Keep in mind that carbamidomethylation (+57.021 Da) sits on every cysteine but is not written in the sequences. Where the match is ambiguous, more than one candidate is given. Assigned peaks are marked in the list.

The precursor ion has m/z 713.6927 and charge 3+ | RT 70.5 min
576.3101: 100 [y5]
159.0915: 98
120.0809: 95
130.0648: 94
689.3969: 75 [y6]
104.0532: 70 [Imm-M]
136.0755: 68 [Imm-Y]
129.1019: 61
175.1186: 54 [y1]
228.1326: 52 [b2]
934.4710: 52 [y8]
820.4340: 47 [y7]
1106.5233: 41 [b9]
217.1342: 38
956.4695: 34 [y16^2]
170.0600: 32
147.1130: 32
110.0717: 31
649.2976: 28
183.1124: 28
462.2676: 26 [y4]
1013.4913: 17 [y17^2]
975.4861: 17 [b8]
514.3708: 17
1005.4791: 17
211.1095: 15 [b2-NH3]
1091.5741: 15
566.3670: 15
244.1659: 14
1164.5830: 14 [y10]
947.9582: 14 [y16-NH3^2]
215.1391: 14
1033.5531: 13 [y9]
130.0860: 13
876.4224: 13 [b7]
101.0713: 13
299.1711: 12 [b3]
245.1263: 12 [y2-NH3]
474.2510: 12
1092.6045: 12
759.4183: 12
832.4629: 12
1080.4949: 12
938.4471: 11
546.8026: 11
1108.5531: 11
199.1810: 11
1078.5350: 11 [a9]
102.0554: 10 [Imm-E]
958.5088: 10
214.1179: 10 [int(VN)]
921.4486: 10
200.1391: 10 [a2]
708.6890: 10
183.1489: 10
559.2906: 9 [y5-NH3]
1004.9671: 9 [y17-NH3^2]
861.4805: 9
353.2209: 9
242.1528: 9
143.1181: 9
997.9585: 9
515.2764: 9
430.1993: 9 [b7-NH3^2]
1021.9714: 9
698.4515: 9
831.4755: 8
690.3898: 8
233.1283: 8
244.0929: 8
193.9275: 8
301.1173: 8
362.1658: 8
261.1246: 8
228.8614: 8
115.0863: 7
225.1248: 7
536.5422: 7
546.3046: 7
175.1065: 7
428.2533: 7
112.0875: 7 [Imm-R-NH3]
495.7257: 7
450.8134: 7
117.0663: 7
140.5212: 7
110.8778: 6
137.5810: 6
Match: LNAYEREVMVNMLNSLSR
Estimated probability: 99%
Mods: none
Precursor error: -2.3 ppm
Bonds covered: 12 of 17
Protein: Sperm microtubule inner protein 6 (SPMIP6, Q8NCR6)
Protein's organism: Homo sapiens

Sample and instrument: Origin (species): Homo sapiens. Digestion enzyme: trypsin. The fragmentation method was HCD.